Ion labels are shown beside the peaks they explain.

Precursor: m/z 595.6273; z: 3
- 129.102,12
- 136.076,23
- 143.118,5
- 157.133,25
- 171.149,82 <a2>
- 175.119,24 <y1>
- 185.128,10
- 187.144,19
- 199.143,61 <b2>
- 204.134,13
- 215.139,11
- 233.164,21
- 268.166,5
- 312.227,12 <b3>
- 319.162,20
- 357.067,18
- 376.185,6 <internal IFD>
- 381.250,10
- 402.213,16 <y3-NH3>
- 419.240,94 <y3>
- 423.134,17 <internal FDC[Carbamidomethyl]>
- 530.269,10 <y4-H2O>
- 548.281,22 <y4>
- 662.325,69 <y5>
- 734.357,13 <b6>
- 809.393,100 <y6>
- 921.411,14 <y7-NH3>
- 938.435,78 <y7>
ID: VVIFDC[Carbamidomethyl]IEFNEPFR (prob. 99%)
Mods: carbamidomethylation on C6; Molecular formula: C83H121N19O23S; Calculated monoisotopic mass: 1783.8603 Da; Error: -0.2 ppm; Matched intensity: 76%; Cleavages seen: 9 of 13; Protein match: Aminoglycoside phosphotransferase domain-containing protein (PP_4684, Q88DY4); Precursor neutral mass: 1783.860 Da

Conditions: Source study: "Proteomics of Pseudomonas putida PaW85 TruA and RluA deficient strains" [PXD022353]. Species: Pseudomonas putida KT2440. Recorded for this sample: strain: PaW85 (KT2440 isogenic); material: whole cells; genotype: rluA deletion; medium: M9 glucose + casamino acids; time: mid-log phase. Digestion: trypsin. For these measurements the instrument was LTQ Orbitrap XL.